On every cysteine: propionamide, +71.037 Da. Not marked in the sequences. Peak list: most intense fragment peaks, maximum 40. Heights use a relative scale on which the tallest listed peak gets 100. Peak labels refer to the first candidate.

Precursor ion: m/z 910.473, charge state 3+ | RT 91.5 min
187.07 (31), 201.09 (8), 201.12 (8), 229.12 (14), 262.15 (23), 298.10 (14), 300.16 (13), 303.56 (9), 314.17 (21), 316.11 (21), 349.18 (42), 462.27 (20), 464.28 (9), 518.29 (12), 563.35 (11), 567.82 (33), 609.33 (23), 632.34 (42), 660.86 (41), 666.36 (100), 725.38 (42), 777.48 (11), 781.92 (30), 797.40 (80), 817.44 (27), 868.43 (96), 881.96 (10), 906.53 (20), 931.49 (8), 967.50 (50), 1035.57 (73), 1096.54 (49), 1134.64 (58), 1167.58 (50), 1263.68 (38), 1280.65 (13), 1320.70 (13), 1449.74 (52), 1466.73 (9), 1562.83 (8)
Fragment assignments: 262.15 is y2 +SR, 349.18 is y3 +S, 462.27 is y4 +L, 609.33 is y5 +F, 666.36 is y6 +G, 797.40 is y7 +M, 868.43 is y8 +A, 967.50 is y9 +V, 1096.54 is y10 +E, 1167.58 is y11 +A, 1280.65 is y12 +L, 1466.73 is y14 +GE, 563.35 is b6, 777.48 is b8 +TL, 906.53 is b9 +E, 1035.57 is b10 +E, 1134.64 is b11 +V, 1263.68 is b12 +E, 1320.70 is b13 +G, 1449.74 is b14 +E, 1562.83 is b15 +L, 187.07 is int EG, 201.09 is int AE, 201.12 is int LS, 229.12 is int EV, 298.10 is int EGE-H2O, 300.16 is int GEL, 314.17 is int ELA, 316.11 is int EGE
First choice: PVGPVLTLEEVEGELAEVAMGFLSSR, probability 0.50; or VPGPVLTLEEVEGELAEVAMGFLSSR, probability 0.25; or another sequence or form, probability 0.25

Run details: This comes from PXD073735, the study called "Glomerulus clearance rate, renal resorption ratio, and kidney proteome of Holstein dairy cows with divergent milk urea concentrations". The analysed material came from Bos taurus. Experimental condition: strain: German Holstein; material: kidney cortex and medulla; medium: total mixed ration, 15% crude protein. Enzyme: trypsin. Measurements were performed with Q Exactive HF as the instrument.